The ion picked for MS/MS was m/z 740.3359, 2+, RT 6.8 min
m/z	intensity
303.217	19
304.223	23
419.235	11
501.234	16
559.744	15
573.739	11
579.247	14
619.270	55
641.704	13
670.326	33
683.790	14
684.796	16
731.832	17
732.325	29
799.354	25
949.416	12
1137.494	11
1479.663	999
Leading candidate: LETSSYEHDDKR
Confidence: 90%
Modifications: none
Molecular formula: C61H94N18O25
Monoisotopic mass: 1478.6638 Da
Backbone bonds with an ion: 5 of 11
Assignments: y2 = 303.22, y9-H2O^2 = 559.74, y10^2 = 619.27, y5 = 670.33, y11^2 = 683.79, prec-NH3^2 = 731.83, y6 = 799.35, prec = 1479.66

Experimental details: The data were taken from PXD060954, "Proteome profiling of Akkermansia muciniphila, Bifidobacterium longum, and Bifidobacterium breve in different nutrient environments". Material from Akkermansia muciniphila ATCC BAA-835 was analysed. The sample: strain: ATCC BAA-835; treatment: monoculture; medium: BHI base medium; material: cell pellet; time: 24 h. Peptides were generated by digestion with trypsin. Instrument = timsTOF Pro.